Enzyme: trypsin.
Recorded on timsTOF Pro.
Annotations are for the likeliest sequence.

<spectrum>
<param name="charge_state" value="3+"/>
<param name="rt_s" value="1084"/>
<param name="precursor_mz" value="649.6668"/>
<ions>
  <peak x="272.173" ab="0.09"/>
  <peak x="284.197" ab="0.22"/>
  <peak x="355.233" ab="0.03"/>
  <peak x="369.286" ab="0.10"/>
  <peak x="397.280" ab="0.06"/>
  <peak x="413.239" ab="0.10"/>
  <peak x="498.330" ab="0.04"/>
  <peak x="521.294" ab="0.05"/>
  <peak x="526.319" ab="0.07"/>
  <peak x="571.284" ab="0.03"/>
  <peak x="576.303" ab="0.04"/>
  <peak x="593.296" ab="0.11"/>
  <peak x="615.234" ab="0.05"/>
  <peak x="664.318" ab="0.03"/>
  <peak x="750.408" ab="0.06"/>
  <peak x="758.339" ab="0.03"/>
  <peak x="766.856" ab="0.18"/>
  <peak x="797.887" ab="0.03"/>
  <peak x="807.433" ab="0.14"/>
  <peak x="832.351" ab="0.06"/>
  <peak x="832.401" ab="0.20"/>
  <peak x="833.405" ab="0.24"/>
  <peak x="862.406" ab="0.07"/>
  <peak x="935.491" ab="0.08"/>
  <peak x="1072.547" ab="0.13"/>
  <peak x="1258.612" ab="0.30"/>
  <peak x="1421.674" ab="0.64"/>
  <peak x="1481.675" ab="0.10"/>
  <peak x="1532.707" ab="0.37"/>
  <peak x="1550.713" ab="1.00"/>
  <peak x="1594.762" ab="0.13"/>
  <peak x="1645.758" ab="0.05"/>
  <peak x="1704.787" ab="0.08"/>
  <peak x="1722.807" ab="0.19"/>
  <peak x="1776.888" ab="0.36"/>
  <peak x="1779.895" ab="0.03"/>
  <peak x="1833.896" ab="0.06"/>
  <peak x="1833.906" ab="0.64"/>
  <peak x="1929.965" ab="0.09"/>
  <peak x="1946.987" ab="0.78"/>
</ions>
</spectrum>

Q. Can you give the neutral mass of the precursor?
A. The calculation (m/z − 1.00728) × 3 returns 1945.979 Da.

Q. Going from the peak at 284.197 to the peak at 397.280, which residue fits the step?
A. Difference 113.083, in line with leucine or isoleucine (L/I) (residue mass 113.084).

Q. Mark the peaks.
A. y13+ 1550.713, prec+ 1946.987, y12+ 1421.674, y16+ 1833.906, y13-H2O+ 1532.707, y15+ 1776.888, y11+ 1258.612, b3+ 284.197, y14++ 832.401, y13-H2O++ 766.856, y7+ 807.433, y9+ 1072.547, a4+ 369.286, int(GLIE) 413.239, y8+ 935.491, b5+ 526.319, y6+ 750.408, b4+ 397.280, a5+ 498.330

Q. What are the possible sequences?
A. LGLIEYGEHQGEVYIAR, confident, 99%